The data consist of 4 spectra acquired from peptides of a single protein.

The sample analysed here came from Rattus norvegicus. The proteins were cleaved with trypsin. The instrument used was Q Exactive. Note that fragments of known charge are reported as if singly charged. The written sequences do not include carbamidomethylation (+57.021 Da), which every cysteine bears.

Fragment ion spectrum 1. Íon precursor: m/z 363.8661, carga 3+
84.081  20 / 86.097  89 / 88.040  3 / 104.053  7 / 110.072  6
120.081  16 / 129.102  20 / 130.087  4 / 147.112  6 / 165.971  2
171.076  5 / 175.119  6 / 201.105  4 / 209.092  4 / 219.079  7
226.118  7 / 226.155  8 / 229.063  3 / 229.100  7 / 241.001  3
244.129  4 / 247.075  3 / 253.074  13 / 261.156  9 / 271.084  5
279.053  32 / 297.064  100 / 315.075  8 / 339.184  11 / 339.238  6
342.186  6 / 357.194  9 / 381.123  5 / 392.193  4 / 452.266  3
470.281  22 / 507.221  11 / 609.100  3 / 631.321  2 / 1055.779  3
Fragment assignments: [(84.081, "Imm-K-NH3"), (86.097, "Imm-L/I"), (88.040, "Imm-D"), (104.053, "Imm-M"), (129.102, "y_1-H2O"), (130.087, "y_1-NH3"), (147.112, "y_1"), (226.155, "b_2"), (244.129, "y_2-NH3"), (261.156, "y_2"), (339.184, "b_3-H2O"), (342.186, "internal PML"), (357.194, "b_3"), (392.193, "y_3"), (452.266, "b_4-H2O"), (470.281, "b_4"), (507.221, "y_4")]
Ranking:
1. KPMLIDMNK	99%

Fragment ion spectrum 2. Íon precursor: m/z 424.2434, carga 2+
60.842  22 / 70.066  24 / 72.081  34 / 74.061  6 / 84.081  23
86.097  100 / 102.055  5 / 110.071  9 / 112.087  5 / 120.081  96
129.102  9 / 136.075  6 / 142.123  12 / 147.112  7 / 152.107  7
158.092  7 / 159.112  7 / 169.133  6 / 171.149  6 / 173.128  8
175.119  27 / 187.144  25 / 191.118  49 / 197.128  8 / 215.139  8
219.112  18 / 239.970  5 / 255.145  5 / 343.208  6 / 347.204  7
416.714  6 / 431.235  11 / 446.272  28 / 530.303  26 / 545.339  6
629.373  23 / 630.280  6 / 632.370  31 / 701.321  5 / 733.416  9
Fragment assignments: [(72.081, "Imm-V"), (112.087, "Imm-R-NH3"), (120.081, "Imm-F"), (158.092, "y_1-NH3"), (175.119, "y_1"), (191.118, "a_2"), (219.112, "b_2"), (431.235, "y_3"), (530.303, "y_4"), (629.373, "y_5")]
Ranking:
1. AFVVQQR	95%

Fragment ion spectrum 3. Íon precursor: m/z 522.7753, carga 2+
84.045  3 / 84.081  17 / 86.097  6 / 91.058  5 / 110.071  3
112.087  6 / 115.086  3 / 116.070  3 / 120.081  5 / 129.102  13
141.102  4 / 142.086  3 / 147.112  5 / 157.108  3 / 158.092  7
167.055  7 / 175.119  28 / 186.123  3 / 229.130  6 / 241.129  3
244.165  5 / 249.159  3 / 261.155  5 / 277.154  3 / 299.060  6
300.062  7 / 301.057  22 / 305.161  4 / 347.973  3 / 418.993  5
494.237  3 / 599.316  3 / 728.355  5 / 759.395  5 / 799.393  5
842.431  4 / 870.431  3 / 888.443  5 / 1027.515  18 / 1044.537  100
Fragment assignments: [(84.045, "Imm-E-H2O"), (86.097, "Imm-L/I"), (112.087, "Imm-R-NH3"), (157.108, "y_1-H2O"), (158.092, "y_1-NH3"), (175.119, "y_1"), (229.130, "y_2-NH3"), (599.316, "b_5"), (728.355, "b_6"), (759.395, "y_7"), (799.393, "b_7"), (842.431, "a_8"), (870.431, "b_8"), (888.443, "y_8"), (1044.537, "prec")]
Ranking:
1. RELAEEAAR	99%

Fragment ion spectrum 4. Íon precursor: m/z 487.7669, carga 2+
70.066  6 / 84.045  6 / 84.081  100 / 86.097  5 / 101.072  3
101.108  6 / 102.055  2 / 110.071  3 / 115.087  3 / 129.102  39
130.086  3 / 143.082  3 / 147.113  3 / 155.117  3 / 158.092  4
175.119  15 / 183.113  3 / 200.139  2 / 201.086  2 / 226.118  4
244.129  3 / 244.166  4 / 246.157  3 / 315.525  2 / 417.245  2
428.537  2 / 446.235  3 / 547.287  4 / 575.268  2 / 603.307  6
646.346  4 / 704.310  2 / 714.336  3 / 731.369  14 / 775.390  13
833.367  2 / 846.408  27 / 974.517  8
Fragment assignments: [(84.045, "Imm-E-H2O"), (84.081, "Imm-K-NH3"), (101.108, "a_1"), (102.055, "Imm-E"), (158.092, "y_1-NH3"), (175.119, "y_1"), (183.113, "b_2-NH3"), (200.139, "b_2"), (246.157, "y_2"), (446.235, "y_4"), (547.287, "y_5"), (646.346, "y_6"), (775.390, "y_7")]
Ranking:
1. KAEVTEAAR	99%

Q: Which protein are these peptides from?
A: Plectin (Plec, P30427).